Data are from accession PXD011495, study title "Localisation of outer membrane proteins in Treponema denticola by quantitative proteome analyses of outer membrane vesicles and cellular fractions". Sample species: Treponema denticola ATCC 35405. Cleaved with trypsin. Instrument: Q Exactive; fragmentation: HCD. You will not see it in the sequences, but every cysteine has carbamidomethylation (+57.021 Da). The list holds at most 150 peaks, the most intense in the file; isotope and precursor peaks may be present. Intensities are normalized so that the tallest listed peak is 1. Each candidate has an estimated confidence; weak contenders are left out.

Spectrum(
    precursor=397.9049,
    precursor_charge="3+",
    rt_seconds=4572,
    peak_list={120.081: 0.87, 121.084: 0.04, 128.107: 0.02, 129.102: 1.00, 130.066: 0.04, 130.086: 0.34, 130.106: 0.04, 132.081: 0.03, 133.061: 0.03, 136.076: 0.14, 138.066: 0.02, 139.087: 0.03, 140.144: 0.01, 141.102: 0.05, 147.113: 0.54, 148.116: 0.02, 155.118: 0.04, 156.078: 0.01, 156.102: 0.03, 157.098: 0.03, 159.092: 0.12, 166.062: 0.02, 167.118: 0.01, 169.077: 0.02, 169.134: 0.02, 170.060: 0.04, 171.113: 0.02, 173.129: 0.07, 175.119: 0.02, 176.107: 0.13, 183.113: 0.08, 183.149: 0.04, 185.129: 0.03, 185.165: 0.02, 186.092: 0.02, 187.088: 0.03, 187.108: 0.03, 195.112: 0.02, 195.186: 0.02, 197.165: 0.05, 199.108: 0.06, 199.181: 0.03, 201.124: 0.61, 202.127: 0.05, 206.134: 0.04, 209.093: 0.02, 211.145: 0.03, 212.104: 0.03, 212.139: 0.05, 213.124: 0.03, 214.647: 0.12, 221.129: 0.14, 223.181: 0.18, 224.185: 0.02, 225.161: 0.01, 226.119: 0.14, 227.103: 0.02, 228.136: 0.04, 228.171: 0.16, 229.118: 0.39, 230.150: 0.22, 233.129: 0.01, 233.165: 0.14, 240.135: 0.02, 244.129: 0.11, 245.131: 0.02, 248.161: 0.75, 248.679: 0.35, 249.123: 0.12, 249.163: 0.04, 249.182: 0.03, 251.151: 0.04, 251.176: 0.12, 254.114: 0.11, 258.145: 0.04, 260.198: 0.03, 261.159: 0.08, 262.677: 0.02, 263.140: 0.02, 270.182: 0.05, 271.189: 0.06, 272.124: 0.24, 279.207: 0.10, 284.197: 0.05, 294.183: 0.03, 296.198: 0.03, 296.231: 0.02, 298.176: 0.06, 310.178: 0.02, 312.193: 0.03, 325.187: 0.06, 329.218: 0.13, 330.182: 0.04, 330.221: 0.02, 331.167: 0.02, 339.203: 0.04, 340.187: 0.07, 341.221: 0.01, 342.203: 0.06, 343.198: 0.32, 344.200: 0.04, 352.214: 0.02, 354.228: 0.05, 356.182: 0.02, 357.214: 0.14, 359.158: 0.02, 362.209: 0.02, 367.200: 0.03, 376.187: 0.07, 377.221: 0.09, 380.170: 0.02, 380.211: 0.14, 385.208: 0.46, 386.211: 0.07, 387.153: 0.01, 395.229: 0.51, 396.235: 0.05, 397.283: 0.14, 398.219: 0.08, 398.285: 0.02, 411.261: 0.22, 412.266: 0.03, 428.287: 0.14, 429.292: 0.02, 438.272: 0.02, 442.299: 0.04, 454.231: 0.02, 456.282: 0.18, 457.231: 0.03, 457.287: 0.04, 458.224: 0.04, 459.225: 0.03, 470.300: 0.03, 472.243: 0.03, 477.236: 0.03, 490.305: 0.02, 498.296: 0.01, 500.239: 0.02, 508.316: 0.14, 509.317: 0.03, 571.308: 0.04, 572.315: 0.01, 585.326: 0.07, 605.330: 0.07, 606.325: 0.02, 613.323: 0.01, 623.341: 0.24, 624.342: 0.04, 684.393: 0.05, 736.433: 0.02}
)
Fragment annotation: 129.10 = y1-H2O | 120.08 = imm. F | 248.16 = y2 | 147.11 = y1 | 395.23 = y3 | 130.09 = y1-NH3 | 343.20 = b3 | 623.34 = y5 | 230.15 = y2-H2O | 456.28 = b4 | 228.17 = b2 | 357.21 = internal-KDI | 428.29 = a4 | 508.32 = y4 | 377.22 = y3-H2O | 376.19 = internal-DLF | 605.33 = y5-H2O | 325.19 = b3-H2O | 342.20 = internal-DIL | 396.24 = y3 M+1 | 684.39 = b6 | 249.16 = y2 M+1 | 344.20 = internal-LFT-H2O | 130.11 = y1-H2O M+1 | 121.08 = imm. F M+1 | 624.34 = y5 M+1 | 457.29 = b4 M+1 | 457.23 = internal-DILD | 470.30 = internal-KDIL | 211.15 = b2-NH3 | 477.24 = internal-DLFT | 509.32 = y4 M+1 | 490.31 = y4-H2O | 362.21 = internal-LFT | 148.12 = y1 M+1 | 438.27 = b4-H2O | 429.29 = a4 M+1
Candidates, best first:
1) VKDILDLFTK, 99%
Share of listed intensity explained: 47%; Cleavages seen: 8 of 9; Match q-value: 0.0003; Source protein: Uncharacterized protein (TDE_1529, Q73MH9); Position in protein: 216-225; Protein's organism: Treponema denticola; Order taken from the database: V1-K2